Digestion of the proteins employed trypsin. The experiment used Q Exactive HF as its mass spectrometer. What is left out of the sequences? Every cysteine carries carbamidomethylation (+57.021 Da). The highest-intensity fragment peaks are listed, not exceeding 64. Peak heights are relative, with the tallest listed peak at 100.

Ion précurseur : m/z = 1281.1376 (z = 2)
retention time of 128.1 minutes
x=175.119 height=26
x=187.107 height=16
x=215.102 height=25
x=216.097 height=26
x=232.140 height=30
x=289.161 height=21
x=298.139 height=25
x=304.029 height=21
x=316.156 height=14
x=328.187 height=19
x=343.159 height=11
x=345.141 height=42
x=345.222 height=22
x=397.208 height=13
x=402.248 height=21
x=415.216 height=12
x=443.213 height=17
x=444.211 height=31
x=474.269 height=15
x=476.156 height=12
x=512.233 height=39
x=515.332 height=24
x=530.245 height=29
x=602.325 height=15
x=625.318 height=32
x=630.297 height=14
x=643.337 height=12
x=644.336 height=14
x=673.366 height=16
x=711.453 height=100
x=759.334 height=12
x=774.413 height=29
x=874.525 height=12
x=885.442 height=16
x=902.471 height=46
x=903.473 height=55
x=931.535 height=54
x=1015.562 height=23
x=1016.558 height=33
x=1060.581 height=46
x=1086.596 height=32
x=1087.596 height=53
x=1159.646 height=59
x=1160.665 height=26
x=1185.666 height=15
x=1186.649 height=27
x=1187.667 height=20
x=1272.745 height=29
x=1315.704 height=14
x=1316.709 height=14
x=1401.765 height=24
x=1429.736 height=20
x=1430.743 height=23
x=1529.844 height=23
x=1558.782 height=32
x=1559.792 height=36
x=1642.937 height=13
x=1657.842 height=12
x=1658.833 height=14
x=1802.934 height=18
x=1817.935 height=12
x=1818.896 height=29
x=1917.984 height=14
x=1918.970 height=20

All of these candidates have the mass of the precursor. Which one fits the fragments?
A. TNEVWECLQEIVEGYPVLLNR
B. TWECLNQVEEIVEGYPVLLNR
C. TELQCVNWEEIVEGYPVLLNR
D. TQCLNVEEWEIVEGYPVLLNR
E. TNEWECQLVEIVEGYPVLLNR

A (TNEVWECLQEIVEGYPVLLNR). b and y ions matched in the spectrum: 19 for A, 11 for B, 11 for C, 11 for D and 13 for E.

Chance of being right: 99%
Explained peaks: [(711.453, "y6"), (1159.646, "y10"), (931.535, "y8"), (1060.581, "y9"), (345.141, "b3"), (444.211, "b4"), (1272.745, "y11"), (216.097, "b2"), (175.119, "y1"), (1401.765, "y12"), (515.332, "y4"), (1529.844, "y13"), (289.161, "y2"), (402.248, "y3"), (1802.934, "y15"), (630.297, "b5"), (1642.937, "y14"), (874.525, "y7"), (759.334, "b6"), (343.159, "int. NEV")]
Probably mixed in: DVIDSIVCVENEVAIQTAQELGR, charge 2, m/z 1279.64; its peaks: b2 215.102, y2 232.140, b3 328.187, y3 345.222, b4 443.213, y4 474.269, b5 530.245, y5 602.325, y6 673.366, y7 774.413, y8 902.471, y9 1015.562, y10 1086.596, y11 1185.666